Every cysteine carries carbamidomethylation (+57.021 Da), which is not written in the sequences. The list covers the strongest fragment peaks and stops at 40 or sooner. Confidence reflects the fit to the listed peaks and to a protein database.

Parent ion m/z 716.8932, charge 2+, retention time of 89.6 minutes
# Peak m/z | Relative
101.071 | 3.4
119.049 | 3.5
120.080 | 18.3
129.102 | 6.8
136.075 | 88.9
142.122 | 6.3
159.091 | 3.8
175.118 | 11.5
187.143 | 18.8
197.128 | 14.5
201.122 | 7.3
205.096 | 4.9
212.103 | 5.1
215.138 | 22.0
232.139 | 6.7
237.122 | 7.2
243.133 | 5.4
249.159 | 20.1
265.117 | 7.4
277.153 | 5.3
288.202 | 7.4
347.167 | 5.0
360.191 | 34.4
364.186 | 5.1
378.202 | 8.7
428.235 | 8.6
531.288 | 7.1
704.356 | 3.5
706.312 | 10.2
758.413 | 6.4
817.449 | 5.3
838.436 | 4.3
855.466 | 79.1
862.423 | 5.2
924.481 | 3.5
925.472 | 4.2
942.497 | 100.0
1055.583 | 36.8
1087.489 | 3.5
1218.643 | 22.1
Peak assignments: 175.118: y1 +R; 288.202: y2 +L; 531.288: y4 +NE; 758.413: y6 +NL; 855.466: y7 +P; 428.235: y7^2+; 942.497: y8 +S; 1055.583: y9 +I; 1218.643: y10 +Y; 215.138: b2 +LT; 378.202: b3 +Y; 838.436: y7-17; 924.481: y8-18; 925.472: y8-17; 197.128: b2-18; 360.191: b3-18; 187.143: a2; 201.122: int. IS; 212.103: int. PN; 237.122: int. TY-28; 243.133: int. EL; 249.159: int. YI-28; 265.117: int. TY; 277.153: int. YI; 364.186: int. YIS; 136.075: Imm-Y
Interpretation: LTYISPNLNELR [99%]
PTMs: none
Molecular formula: C64H105N17O20
Calculated mass: 1431.7722 Da
Matched intensity: 86%
Bonds covered: 8 of 11
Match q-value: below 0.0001
Species: Mytilus edulis

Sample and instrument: The sample was taken from Mytilus edulis. Experimental condition: material: digestive gland mitochondria; extract: phosphoprotein enrichment; treatment: hypoxia-reoxygenation (10 min anoxia, 15 min reoxygenation). Proteins were digested with trypsin. Which instrument? Q Exactive.